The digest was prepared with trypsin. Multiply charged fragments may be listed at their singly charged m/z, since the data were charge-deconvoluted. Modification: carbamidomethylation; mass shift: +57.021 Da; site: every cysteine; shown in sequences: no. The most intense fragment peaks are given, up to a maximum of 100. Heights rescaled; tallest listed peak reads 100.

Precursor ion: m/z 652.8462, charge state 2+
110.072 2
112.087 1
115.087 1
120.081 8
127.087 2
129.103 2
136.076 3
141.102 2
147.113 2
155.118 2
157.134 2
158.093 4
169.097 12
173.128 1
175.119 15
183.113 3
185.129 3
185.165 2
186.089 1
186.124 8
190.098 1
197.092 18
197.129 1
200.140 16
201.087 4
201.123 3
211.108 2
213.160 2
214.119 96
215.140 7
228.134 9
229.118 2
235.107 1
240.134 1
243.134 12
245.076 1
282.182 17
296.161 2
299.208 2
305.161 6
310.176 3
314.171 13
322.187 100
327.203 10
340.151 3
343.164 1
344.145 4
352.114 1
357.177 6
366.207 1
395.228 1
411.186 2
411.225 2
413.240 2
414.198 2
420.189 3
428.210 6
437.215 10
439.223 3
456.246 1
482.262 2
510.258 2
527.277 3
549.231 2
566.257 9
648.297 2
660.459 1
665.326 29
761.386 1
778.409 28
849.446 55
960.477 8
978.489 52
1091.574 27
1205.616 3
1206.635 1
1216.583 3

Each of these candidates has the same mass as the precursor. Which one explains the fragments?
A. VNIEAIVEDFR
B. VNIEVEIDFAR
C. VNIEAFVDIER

Final answer: A, VNIEAIVEDFR. Count of matched b and y ions: 13 for A, 8 for B and 10 for C.

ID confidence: near certain
Peak assignments: 112.09 (immonium R-NH3) | 120.08 (immonium F) | 157.13 (internal AI-CO) | 158.09 (y1-NH3) | 175.12 (y1) | 185.13 (internal AI) | 185.17 (internal IV-CO) | 186.12 (a2) | 197.09 (b2-NH3) | 200.14 (internal NI-CO) | 201.09 (internal EA) | 201.12 (internal VE-CO) | 211.11 (internal VE-H2O) | 213.16 (internal IV) | 214.12 (b2) | 215.14 (internal IE-CO) | 228.13 (internal NI) | 229.12 (internal VE) | 243.13 (internal IE) | 245.08 (internal ED) | 296.16 (internal IEA-H2O) | 299.21 (a3) | 305.16 (y2-NH3) | 310.18 (b3-NH3) | 314.17 (internal IEA) | 322.19 (y2) | 327.20 (b3) | 344.15 (internal VED) | 357.18 (internal NIE) | 413.24 (internal EAIV) | 420.19 (y3-NH3) | 437.22 (y3) | 439.22 (b4-NH3) | 456.25 (b4) | 510.26 (b5-NH3) | 549.23 (y4-NH3) | 566.26 (y4) | 648.30 (y5-NH3) | 665.33 (y5) | 761.39 (y6-NH3) | 778.41 (y6) | 849.45 (y7) | 960.48 (y8-H2O) | 978.49 (y8) | 1091.57 (y9) | 1205.62 (y10)